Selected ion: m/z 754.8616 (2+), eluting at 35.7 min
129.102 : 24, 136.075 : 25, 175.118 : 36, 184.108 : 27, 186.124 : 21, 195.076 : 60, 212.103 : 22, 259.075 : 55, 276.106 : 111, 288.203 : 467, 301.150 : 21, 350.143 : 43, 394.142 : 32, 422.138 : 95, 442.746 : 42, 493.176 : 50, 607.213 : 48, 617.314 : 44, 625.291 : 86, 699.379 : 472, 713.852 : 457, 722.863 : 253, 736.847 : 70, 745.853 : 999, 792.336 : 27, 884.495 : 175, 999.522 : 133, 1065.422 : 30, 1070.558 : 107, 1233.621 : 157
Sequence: QM[Oxidation]YADGKPQADIR 0.99
Elemental formula: C63H101N19O22S
Calculated monoisotopic mass: 1507.7089 Da
Precursor error: -0.2 ppm
Share of listed intensity explained: 77%
Bond coverage: 7 of 12
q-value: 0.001
Precursor neutral mass: 1507.709 Da
What each peak is:
745.853 → p-18^2
699.379 → y6
288.203 → y2
722.863 → p-64^2
884.495 → y8
1233.621 → y11
999.522 → y9
1070.558 → y10
422.138 → b3-17
259.075 → b2-17
493.176 → b4-17
607.213 → b5-18
617.314 → y11^2
175.118 → y1
792.336 → b7-18
136.075 → imm(Y)
212.103 → b2-64
186.124 → internal GK
301.150 → internal DGK

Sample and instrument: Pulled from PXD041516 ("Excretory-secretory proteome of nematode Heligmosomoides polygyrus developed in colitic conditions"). Taxonomy: Heligmosomoides polygyrus bakeri. The sample: material: excretory-secretory products; time: L4 stage (6 days post infection). Peptides were generated by digestion with trypsin. Analysis was carried out on LTQ Orbitrap Elite.